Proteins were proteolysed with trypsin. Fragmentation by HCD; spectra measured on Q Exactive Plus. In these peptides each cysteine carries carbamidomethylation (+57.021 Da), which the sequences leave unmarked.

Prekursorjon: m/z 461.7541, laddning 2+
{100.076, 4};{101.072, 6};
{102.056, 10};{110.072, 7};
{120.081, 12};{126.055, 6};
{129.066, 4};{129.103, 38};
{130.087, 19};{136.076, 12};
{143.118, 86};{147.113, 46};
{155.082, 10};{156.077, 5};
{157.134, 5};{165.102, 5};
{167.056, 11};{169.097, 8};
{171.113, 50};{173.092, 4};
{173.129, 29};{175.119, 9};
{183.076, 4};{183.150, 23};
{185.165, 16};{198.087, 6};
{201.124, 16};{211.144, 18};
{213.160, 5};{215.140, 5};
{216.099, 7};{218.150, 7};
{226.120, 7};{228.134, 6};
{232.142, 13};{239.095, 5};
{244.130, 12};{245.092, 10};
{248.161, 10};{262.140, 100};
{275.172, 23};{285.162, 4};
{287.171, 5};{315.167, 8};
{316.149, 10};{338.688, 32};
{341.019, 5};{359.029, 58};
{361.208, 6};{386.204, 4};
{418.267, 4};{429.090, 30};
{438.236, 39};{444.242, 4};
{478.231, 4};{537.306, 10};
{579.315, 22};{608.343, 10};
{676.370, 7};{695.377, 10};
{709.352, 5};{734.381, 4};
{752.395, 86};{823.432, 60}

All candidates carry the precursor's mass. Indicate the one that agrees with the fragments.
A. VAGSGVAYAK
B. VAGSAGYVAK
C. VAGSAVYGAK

C, which is VAGSAVYGAK. Matched b and y ions stand at 9 for A, 11 for B and 13 for C.

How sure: very strong
Fragment matches: {"internal-AG-CO": 101.072, "internal-AG": 129.066, "y1-H2O": 129.103, "y1-NH3": 130.087, "immonium Y": 136.076, "a2": 143.118, "y1": 147.113, "b2": 171.113, "internal-AGS-H2O": 198.087, "y2-NH3": 201.124, "internal-AGS": 216.099, "y2": 218.150, "b3": 228.134, "y3": 275.172, "a4": 287.171, "b4": 315.167, "b5": 386.204, "y4": 438.236, "y5": 537.306, "y6": 608.343, "y7": 695.377, "y8-H2O": 734.381, "y8": 752.395, "y9": 823.432}